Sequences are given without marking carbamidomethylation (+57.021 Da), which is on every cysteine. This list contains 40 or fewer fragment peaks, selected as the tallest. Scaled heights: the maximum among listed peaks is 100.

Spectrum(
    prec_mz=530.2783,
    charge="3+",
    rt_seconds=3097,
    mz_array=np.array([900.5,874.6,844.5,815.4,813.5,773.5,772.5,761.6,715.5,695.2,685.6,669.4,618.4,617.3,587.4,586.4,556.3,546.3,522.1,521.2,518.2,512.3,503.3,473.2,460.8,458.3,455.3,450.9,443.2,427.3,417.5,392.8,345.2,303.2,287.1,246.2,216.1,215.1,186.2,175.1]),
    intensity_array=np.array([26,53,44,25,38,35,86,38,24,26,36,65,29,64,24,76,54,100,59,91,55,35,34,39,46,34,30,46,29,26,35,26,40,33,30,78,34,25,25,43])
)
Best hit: VTLIELSSEADQQR, very strong
Elemental formula: C66H113N19O26
Share of listed intensity explained: 31%
Backbone bonds with an ion: 9 of 13
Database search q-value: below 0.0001
Neutral mass: 1587.813 Da
Residues whose order the peaks leave open: V1-T2, S8-E9, D11-Q12
Annotated peaks: 175.1 y1, 303.2 y2, 417.5 y7(2+), 427.3 b4, 460.8 y8(2+), 546.3 y4, 556.3 b5, 617.3 y5, 618.4 y5 13C, 669.4 b6, 695.2 y12(2+), 815.4 a8 or y7-H2O

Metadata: The origin of the sample is Cutibacterium granulosum DSM 20700. The peptides result from digestion with trypsin. Instrument: Orbitrap Fusion Lumos; fragmentation: CID. The fragment scans are low resolution (about ±0.5 m/z).